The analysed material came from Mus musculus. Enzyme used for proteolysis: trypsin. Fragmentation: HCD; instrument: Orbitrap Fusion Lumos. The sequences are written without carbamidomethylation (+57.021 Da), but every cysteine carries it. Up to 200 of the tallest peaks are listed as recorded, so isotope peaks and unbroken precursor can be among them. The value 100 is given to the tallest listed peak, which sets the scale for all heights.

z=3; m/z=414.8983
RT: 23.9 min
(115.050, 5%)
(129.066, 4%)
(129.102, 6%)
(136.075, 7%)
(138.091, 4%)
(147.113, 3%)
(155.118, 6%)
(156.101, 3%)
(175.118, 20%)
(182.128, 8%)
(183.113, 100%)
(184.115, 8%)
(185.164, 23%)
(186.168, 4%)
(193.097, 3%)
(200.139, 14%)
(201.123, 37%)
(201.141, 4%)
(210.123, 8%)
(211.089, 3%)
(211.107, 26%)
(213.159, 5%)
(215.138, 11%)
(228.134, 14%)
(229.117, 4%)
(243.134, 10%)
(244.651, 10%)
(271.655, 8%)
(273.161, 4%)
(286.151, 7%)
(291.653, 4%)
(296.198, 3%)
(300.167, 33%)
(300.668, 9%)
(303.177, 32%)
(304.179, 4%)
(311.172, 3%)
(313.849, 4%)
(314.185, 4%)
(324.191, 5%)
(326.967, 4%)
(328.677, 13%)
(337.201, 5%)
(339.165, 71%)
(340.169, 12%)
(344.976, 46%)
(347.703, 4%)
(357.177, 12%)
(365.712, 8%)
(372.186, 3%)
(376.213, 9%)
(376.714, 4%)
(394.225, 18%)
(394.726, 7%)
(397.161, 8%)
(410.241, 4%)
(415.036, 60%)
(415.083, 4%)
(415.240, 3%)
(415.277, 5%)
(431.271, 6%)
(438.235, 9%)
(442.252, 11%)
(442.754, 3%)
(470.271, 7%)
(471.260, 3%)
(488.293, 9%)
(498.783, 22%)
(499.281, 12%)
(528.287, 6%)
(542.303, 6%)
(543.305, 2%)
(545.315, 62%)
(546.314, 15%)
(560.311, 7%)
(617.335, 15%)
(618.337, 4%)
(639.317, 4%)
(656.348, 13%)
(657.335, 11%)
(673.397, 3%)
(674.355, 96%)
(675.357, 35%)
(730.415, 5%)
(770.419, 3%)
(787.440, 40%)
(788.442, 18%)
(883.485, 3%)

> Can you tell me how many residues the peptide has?
9 amino acid residues.

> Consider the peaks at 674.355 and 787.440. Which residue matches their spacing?
Gap of 113.085 observed, consistent with residue mass 113.084 for leucine or isoleucine (L/I).

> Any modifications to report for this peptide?
Yes, report a diglycine remnant of ubiquitin on K7.

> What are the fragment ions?
175.118 -> y1 +R, 303.177 -> y2 +Q, 545.315 -> y3 +K(gg), 273.161 -> y3++, 674.355 -> y4 +E, 787.440 -> y5 +I, 394.225 -> y5++, 229.117 -> b2 +EV, 357.177 -> b3 +Q, 286.151 -> y2-NH3, 528.287 -> y3-NH3, 656.348 -> y4-H2O, 657.335 -> y4-NH3, 328.677 -> y4-H2O++, 770.419 -> y5-NH3, 498.783 -> y7-H2O++, 211.107 -> b2-H2O, 339.165 -> b3-H2O, 438.235 -> b4-H2O, 201.123 -> a2, 185.164 -> internal VI-CO, 200.139 -> internal VQ-CO, 213.159 -> internal VI, 215.138 -> internal IE-CO, 228.134 -> internal VQ, 243.134 -> internal IE, 372.186 -> internal EK(gg), 186.168 -> internal VI-CO M+1, 201.141 -> internal VQ-CO M+1, 304.179 -> y2 M+1, 340.169 -> b3-H2O M+1, 394.726 -> y5++ M+1, 499.281 -> y7-H2O++ M+1, 546.314 -> y3 M+1, 675.357 -> y4 M+1, 788.442 -> y5 M+1

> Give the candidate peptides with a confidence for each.
EVQVIEK(gg)QR 0.99